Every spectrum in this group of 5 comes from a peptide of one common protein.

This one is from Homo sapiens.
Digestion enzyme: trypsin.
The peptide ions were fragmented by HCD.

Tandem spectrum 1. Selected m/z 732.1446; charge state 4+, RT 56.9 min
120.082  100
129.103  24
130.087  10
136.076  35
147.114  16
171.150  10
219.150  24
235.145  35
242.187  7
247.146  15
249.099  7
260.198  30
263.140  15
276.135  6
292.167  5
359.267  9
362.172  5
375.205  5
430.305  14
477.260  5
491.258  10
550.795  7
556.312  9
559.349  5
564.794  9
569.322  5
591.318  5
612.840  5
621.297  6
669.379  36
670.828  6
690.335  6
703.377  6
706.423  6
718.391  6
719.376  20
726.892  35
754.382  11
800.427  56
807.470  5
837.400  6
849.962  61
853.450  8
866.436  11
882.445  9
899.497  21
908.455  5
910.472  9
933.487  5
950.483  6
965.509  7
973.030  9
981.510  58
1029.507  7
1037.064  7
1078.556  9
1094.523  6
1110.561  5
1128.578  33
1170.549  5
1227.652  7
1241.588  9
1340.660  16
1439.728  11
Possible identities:
- VYYKEAVGAFVVFDISRSSTFEAVLK 99%
What each peak is: 120.082 immonium F, 129.103 y1-H2O, 130.087 y1-NH3, 136.076 immonium Y, 147.114 y1, 219.150 internal-FV-CO, 235.145 a2, 242.187 y2-H2O, 247.146 internal-FV, 260.198 y2, 263.140 b2, 276.135 internal-GAF, 292.167 internal-YK, 359.267 y3, 362.172 internal-VFD, 375.205 internal-VGAF, 430.305 y4, 491.258 b9++, 559.349 y5, 564.794 b10++, 569.322 y10++, 612.840 y11++, 669.379 y12++, 706.423 y6, 726.892 y13++, 754.382 b6, 800.427 y14++, 807.470 y7, 849.962 y15++, 853.450 b7, 899.497 y16++, 910.472 b8, 981.510 b9, 1037.064 y19++, 1128.578 b10, 1227.652 b11

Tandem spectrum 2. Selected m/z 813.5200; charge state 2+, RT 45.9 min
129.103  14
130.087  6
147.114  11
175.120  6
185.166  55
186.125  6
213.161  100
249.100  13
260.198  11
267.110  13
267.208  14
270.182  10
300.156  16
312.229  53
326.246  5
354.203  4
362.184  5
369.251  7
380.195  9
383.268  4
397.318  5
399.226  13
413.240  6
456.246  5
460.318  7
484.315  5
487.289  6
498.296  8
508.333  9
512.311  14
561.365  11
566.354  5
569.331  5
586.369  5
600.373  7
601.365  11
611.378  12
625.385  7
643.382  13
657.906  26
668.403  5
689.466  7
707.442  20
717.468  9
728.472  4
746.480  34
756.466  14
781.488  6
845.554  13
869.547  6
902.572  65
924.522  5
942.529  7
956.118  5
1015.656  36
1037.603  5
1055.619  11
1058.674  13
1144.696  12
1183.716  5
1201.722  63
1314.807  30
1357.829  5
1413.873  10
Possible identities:
- VLVIGELGVGKTSIIK 99%
What each peak is: 129.103 y1-H2O, 130.087 y1-NH3, 147.114 y1, 185.166 a2, 186.125 internal-GK, 213.161 b2, 260.198 y2, 270.182 internal-VIG, 300.156 internal-IGE, 312.229 b3, 326.246 internal-LVI, 383.268 internal-LVIG, 399.226 internal-VIGE, 413.240 internal-IGEL, 460.318 y4, 508.333 y10++, 561.365 y5, 601.365 y12++, 611.378 b6, 657.906 y13++, 689.466 y6, 707.442 y14++, 728.472 y7-H2O, 746.480 y7, 781.488 b8, 845.554 y8, 902.572 y9, 1015.656 y10, 1144.696 y11, 1183.716 y12-H2O, 1201.722 y12, 1314.807 y13, 1413.873 y14

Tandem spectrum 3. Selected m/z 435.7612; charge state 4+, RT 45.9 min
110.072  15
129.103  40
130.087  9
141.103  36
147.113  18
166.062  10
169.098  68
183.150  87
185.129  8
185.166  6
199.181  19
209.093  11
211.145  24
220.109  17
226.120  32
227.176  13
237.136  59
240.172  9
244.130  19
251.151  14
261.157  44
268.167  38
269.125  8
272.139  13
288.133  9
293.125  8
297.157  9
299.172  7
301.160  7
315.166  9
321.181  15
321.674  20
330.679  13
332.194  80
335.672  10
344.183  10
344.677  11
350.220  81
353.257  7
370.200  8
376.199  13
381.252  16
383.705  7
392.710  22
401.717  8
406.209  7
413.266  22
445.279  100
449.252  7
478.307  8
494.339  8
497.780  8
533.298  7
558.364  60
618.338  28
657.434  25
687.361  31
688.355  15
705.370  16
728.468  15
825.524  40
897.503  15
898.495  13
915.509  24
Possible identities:
- VHLPNGSPIPAVLLANK 99%
What each peak is: 110.072 immonium H, 129.103 y1-H2O, 130.087 y1-NH3, 141.103 internal-PA-CO, 147.113 y1, 169.098 internal-PA, 183.150 internal-LP-CO, 185.129 internal-LA, 199.181 internal-LL-CO, 211.145 internal-LP, 227.176 internal-LL, 237.136 b2, 244.130 y2-NH3, 251.151 internal-HL, 261.157 y2, 268.167 internal-PAV, 269.125 internal-PNG, 299.172 internal-LAN, 301.160 b6-NH3++, 315.166 y3-NH3, 332.194 y3, 344.183 b7-H2O++, 344.677 b7-NH3++, 350.220 b3, 381.252 internal-IPAV, 392.710 b8-H2O++, 401.717 b8++, 413.266 y8++, 445.279 y4, 449.252 b9-H2O++, 478.307 internal-PIPAV, 494.339 internal-PAVLL, 497.780 b10-H2O++, 533.298 b11-H2O++, 558.364 y5, 618.338 b6, 657.434 y6, 687.361 b7-H2O, 705.370 b7, 728.468 y7, 825.524 y8, 897.503 b9-H2O, 915.509 b9

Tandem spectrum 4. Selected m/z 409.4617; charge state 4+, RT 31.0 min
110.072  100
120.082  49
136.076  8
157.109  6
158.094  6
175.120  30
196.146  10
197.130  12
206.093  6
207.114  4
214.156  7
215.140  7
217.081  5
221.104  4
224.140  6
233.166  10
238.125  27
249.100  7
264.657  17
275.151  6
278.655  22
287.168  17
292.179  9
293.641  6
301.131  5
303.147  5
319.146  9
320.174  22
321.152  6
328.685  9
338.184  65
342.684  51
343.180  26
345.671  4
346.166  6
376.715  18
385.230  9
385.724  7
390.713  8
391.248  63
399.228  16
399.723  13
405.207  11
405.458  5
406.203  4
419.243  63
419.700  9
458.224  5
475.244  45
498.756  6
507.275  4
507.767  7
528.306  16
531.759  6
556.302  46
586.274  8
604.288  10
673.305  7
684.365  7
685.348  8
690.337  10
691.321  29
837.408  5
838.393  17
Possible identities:
- RYVHQLFSQ[+0.9840]HYR 99%
What each peak is: 110.072 immonium H, 120.082 immonium F, 136.076 immonium Y, 157.109 y1-H2O, 158.094 y1-NH3, 175.120 y1, 217.081 internal-SQ[+0.9840], 238.125 y3++, 278.655 b4++, 292.179 a2, 301.131 internal-HY, 303.147 b2-NH3, 320.174 b2, 338.184 y2, 342.684 b5++, 346.166 y5++, 390.713 b6-NH3++, 391.248 a3, 399.228 b6++, 405.207 parent-NH3++++, 405.458 parent-NH3++++ 13C, 406.203 y9+++, 419.243 b3, 419.700 y6++, 475.244 y3, 507.275 b8-H2O++, 507.767 b8-NH3++, 528.306 a4, 531.759 y8-NH3++, 556.302 b4, 586.274 y4-H2O, 604.288 y4, 673.305 y5-H2O, 684.365 b5, 691.321 y5, 838.393 y6

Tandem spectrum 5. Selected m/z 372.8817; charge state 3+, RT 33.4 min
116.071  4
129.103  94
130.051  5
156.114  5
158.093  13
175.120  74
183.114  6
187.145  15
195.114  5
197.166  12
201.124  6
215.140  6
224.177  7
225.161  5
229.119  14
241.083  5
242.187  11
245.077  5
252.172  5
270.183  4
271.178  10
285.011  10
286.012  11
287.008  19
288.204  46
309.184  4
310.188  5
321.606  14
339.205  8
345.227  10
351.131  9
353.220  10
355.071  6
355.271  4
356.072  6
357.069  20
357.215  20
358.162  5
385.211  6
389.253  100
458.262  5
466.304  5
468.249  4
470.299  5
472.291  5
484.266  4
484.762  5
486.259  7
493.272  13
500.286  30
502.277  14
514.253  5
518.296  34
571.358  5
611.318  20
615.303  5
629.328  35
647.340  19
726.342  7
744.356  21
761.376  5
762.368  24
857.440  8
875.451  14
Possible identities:
- IKLDQ[+0.9840]ETLR 99%
What each peak is: 158.093 y1-NH3, 175.120 y1, 187.145 internal-TL-CO, 201.124 internal-LD-CO, 215.140 internal-TL, 224.177 b2-H2O, 225.161 b2-NH3, 229.119 internal-LD, 242.187 b2, 245.077 internal-DQ[+0.9840], 271.178 y2-NH3, 288.204 y2, 355.271 b3, 357.215 internal-KLD, 358.162 internal-LDQ[+0.9840], 389.253 y3, 470.299 b4, 486.259 internal-KLDQ[+0.9840], 493.272 y8-H2O++, 500.286 y4-H2O, 502.277 y8++, 518.296 y4, 629.328 y5-H2O, 647.340 y5, 744.356 y6-H2O, 762.368 y6, 857.440 y7-H2O, 875.451 y7

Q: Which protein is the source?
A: Ras-related protein Rab-32 (RAB32, Q13637).

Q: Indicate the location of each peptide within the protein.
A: VLVIGELGVGKTSIIK (28-43), RYVHQLFSQHYR (44-55), VYYKEAVGAFVVFDISRSSTFEAVLK (94-119), VHLPNGSPIPAVLLANK (128-144), IKLDQETLR (209-217).

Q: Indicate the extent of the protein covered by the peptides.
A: Covered residues: 80/225 (36%).